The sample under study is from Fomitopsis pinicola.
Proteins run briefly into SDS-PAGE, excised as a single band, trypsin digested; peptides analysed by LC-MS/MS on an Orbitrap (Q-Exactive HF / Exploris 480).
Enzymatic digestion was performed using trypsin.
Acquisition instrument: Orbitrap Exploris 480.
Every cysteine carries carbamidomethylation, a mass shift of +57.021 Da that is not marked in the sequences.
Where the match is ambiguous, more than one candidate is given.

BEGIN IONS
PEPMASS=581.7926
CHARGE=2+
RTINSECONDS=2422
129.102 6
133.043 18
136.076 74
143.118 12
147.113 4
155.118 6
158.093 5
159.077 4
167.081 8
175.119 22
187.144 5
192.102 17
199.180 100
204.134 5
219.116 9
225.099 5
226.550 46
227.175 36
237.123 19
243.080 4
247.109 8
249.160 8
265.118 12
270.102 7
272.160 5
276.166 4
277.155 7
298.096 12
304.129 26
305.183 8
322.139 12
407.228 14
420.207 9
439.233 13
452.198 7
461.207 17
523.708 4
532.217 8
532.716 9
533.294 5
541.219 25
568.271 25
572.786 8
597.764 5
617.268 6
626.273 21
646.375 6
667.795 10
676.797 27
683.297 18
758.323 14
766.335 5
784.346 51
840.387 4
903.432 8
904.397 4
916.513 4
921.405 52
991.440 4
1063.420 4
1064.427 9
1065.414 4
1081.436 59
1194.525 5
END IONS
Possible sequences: {"QMEQLLDTGK": "strong"}
Modifications: none | Chemical formula: C48H83N13O18S | Calculated monoisotopic mass: 1161.5700 Da | Explained intensity: 6% | Cleavages seen: 6 of 9
Peak annotations: {"129.102": "y1-H2O", "147.113": "y1", "204.134": "y2", "243.080": "b2-NH3", "305.183": "y3", "420.207": "y4", "533.294": "y5", "572.786": "prec-H2O++", "646.375": "y6", "840.387": "b7-H2O"}
Likely interfering peptide: ILYTGICHTDEYTR (3+), giving y1 175.119, b2 227.175, y2 276.166, y3 439.233, y4 568.271, y5 683.297, y6 784.346, y7 921.405, y8 1081.436, y9 1194.525